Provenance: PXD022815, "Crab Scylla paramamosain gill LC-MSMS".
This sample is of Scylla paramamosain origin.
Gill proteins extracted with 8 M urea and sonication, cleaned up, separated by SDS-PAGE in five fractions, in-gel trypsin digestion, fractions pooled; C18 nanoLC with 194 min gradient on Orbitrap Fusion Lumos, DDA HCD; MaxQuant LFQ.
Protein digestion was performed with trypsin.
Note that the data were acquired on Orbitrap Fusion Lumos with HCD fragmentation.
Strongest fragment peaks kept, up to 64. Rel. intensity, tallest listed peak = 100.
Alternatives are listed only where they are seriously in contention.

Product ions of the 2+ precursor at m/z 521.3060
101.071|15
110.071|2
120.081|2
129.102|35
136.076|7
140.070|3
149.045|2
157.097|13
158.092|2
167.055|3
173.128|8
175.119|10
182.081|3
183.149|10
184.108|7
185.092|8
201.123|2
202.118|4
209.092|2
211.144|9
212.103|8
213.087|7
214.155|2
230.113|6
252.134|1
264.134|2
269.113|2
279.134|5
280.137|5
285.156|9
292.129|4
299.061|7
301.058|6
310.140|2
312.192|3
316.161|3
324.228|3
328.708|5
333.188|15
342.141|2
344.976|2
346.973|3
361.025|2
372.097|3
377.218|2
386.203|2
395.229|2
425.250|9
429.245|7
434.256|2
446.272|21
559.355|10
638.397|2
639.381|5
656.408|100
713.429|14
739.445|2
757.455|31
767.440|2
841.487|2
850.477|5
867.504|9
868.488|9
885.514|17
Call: GVQTPIIGTR
How sure: high
Modifications: none | Formula: C45H80N14O14 | Species: Scylla paramamosain | Observed mass: 1040.597 Da
What each peak is:
101.071|15 Imm-Q
110.071|2 ?
120.081|2 ?
129.102|35 a2
136.076|7 ?
140.070|3 ?
149.045|2 ?
157.097|13 b2
158.092|2 y1-NH3
167.055|3 ?
173.128|8 ?
175.119|10 y1
182.081|3 ?
183.149|10 int(PI-CO)
184.108|7 ?
185.092|8 ?
201.123|2 ?
202.118|4 int(QT-CO)
209.092|2 ?
211.144|9 int(PI)
212.103|8 int(QT-H2O)
213.087|7 ?
214.155|2 ?
230.113|6 int(QT)
252.134|1 ?
264.134|2 ?
269.113|2 ?
279.134|5 ?
280.137|5 ?
285.156|9 b3
292.129|4 ?
299.061|7 ?
301.058|6 ?
310.140|2 ?
312.192|3 int(TPI)
316.161|3 y3-NH3
324.228|3 int(PII)
328.708|5 y6^2
333.188|15 y3
342.141|2 ?
344.976|2 ?
346.973|3 ?
361.025|2 ?
372.097|3 ?
377.218|2 ?
386.203|2 b4
395.229|2 ?
425.250|9 ?
429.245|7 y4-NH3
434.256|2 y8-H2O^2
446.272|21 y4
559.355|10 y5
638.397|2 y6-H2O
639.381|5 y6-NH3
656.408|100 y6
713.429|14 ?
739.445|2 y7-H2O
757.455|31 y7
767.440|2 ?
841.487|2 ?
850.477|5 ?
867.504|9 ?
868.488|9 y8-NH3
885.514|17 y8